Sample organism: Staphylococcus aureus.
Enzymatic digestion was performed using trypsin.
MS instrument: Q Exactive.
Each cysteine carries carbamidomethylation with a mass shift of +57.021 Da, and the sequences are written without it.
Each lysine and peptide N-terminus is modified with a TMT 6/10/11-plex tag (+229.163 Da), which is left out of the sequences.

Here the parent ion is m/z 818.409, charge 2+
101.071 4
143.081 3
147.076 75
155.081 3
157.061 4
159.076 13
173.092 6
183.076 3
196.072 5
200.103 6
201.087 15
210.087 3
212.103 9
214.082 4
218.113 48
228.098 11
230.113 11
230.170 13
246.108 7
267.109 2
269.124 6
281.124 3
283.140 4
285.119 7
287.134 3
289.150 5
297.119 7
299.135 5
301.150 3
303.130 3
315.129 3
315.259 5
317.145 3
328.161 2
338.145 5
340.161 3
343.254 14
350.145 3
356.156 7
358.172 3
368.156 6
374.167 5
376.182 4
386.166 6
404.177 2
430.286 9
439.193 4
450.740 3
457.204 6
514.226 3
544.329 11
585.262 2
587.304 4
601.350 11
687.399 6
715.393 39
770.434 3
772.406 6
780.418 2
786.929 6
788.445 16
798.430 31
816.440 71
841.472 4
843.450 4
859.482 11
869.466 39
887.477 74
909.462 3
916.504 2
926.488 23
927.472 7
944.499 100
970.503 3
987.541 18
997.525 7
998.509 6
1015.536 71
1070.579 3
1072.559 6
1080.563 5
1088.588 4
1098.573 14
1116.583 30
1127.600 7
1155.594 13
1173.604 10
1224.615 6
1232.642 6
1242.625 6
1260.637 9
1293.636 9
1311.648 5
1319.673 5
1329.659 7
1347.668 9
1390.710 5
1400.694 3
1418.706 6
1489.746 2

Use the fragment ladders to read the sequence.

With a charge of 2+, the precursor at m/z 818.409 amounts to 1634.803 Da as a neutral molecule.

Take water plus a proton (19.018) as the start and read the y series from the C-terminus:
y1 147.076: +128.058 = Q
y2 218.113: +71.037 = A
y3 289.150: +71.037 = A
y4 376.182: +87.032 = S
End of the y ladder to MH+: 1259.63 = a gap, not read here

From the N-terminus, the b series, with one proton (1.007) as its origin:
b1 343.254: +342.247 = L/I with the terminal +229.16
b2 430.286: +87.032 = S
b3 544.329: +114.043 = N
b4 601.350: +57.021 = G
b5 715.393: +114.043 = N
b6 816.440: +101.047 = T
b7 887.477: +71.037 = A
b8 944.499: +57.022 = G
b9 1015.536: +71.037 = A
b10 1116.583: +101.047 = T
b11 1173.604: +57.021 = G
b12 1260.637: +87.033 = S
b13 1347.668: +87.031 = S
b14 1418.706: +71.038 = A
b15 1489.746: +71.040 = A
Delta (MH+ - H2O - last b): 128.05 = Q

The assignment is LSNGNTAGATGSSAAQ, and calculation gives its mass as 1634.806 Da. These steps cannot tell L from I.

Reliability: 0.99
Marked peaks: y1 at 147.076; y2 at 218.113; y3 at 289.150; y4 at 376.182; b1 at 343.254; b2 at 430.286; b3 at 544.329; b4 at 601.350; b5 at 715.393; b6 at 816.440; b7 at 887.477; b8 at 944.499; b9 at 1015.536; b10 at 1116.583; b11 at 1173.604; b12 at 1260.637; b13 at 1347.668; b14 at 1418.706; b15 at 1489.746; y2-H2O at 200.103; y2-NH3 at 201.087; y4-H2O at 358.172; b6-H2O at 798.430; b7-H2O at 869.466; b8-H2O at 926.488; b8-NH3 at 927.472; b9-H2O at 997.525; b9-NH3 at 998.509; b10-H2O at 1098.573; b11-H2O at 1155.594; b12-H2O at 1242.625; b13-H2O at 1329.659; b14-H2O at 1400.694; a1 at 315.259; a5 at 687.399; a6 at 788.445; a7 at 859.482; a8 at 916.504; a9 at 987.541; a10 at 1088.588; a12 at 1232.642; a13 at 1319.673; a14 at 1390.710; internal AA at 143.081; internal TA-H2O at 155.081; internal TG at 159.076; internal TA at 173.092; internal TAG-H2O at 212.103; internal TGS-H2O at 228.098; internal TAG at 230.113; internal TGS at 246.108; internal NTA-H2O at 269.124; internal NTA at 287.134; internal TAGA at 301.150; internal GSSA at 303.130; internal ATGS at 317.145; immonium Q at 101.071; intact tag at 230.170